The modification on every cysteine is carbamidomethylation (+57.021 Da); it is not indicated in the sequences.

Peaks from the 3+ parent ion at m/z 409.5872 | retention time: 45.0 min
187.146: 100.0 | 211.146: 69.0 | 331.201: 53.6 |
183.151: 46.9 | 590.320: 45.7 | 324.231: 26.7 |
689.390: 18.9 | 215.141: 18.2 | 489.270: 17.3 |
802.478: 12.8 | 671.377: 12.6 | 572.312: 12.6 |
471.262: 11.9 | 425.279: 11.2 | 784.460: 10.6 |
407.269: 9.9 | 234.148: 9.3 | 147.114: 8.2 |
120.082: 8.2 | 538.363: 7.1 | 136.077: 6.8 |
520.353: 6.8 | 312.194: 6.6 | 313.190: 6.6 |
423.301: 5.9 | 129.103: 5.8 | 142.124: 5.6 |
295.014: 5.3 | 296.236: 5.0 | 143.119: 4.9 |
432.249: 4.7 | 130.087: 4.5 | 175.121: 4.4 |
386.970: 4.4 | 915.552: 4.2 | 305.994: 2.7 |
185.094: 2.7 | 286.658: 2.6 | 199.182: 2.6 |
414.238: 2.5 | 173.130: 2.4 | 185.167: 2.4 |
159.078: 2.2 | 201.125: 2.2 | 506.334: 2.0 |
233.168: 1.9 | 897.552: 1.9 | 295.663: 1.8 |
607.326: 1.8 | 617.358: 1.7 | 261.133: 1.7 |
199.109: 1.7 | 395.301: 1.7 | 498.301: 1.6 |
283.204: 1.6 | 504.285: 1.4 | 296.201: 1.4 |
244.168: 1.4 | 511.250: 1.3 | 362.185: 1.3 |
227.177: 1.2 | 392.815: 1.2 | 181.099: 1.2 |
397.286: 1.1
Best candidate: TIPLIVTGTPSK [99%]
Modified residues: none
Chemical formula: C56H99N13O17
Calculated mass: 1225.7282 Da
Share of listed intensity explained: 89%
Backbone bonds with an ion: 10 of 11
Protein's organism: Homo sapiens
Order not shown by the fragments: T1-I2
Fragment matches:
147.114: y1
234.148: y2
331.201: y3
432.249: y4
489.270: y5
590.320: y6
295.663: y6²⁺
689.390: y7
802.478: y8
915.552: y9
215.141: b2
312.194: b3
425.279: b4
538.363: b5
129.103: y1-H2O
130.087: y1-NH3
313.190: y3-H2O
414.238: y4-H2O
471.262: y5-H2O
572.312: y6-H2O
286.658: y6-H2O²⁺
671.377: y7-H2O
784.460: y8-H2O
897.552: y9-H2O
498.301: y10-NH3²⁺
407.269: b4-H2O
520.353: b5-H2O
187.146: a2
397.286: a4
159.078: internal-TG
173.130: internal-VT-CO
181.099: internal-TP-H2O
183.151: internal-IP-CO
185.094: internal-PS
199.109: internal-TP
199.182: internal-LI-CO
201.125: internal-VT
211.146: internal-IP
227.177: internal-LI
324.231: internal-IPL
423.301: internal-PLIV

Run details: Source organism: Homo sapiens. Enzyme: trypsin. Dissociation method: HCD.